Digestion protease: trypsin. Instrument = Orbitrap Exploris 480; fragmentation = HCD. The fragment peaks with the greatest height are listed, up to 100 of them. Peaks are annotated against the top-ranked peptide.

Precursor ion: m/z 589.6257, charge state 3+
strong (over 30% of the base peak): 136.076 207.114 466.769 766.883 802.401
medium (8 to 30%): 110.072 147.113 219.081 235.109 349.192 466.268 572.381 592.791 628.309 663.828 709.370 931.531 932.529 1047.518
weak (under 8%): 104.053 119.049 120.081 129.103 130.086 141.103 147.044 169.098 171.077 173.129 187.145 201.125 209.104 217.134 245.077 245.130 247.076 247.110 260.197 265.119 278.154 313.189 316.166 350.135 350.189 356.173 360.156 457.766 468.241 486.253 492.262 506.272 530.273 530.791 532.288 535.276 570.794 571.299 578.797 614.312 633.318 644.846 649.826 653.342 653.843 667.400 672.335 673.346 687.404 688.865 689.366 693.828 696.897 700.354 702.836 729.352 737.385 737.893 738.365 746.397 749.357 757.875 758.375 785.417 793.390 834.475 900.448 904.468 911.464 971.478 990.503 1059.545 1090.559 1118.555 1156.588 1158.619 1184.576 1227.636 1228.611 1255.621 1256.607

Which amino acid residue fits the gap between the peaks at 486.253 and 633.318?
The match is phenylalanine (F): gap 147.065, residue mass 147.068.

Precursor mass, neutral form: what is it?
1765.855 Da, where the mass equals 3 times (m/z − 1.00728).

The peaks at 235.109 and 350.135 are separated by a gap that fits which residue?
Peak-to-peak difference 115.026; matches aspartate (D), residue mass 115.027.

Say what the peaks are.
Imm-M = 104.053, Imm-H = 110.072, Imm-F = 120.081, y1-H2O = 129.103, y1-NH3 = 130.086, Imm-Y = 136.076, y1 = 147.113, a2 = 207.114, int(HA) = 209.104, b2 = 235.109, int(DE) = 245.077, y2 = 278.154, y3 = 349.192, b3 = 350.135, int(FHA) = 356.173, y4-H2O = 468.241, y4 = 486.253, y9 2+ = 530.791, y5 = 633.318, y11 2+ = 644.846, y12 2+ = 709.370, y6 = 746.397, y13-H2O 2+ = 757.875, y13-NH3 2+ = 758.375, y13 2+ = 766.883, y14-H2O 2+ = 793.390, y14 2+ = 802.401, y8 = 904.468

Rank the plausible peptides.
  YADEIDRSALFHAMK, 99%

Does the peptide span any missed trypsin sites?
1 skipped, after R7.

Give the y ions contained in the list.
y1, y2, y3, y4, y5, y6, y8, y9, y11, y12, y13 and y14.

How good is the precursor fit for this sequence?
The mass error is +5.4 ppm, as the calculated m/z is 589.6225.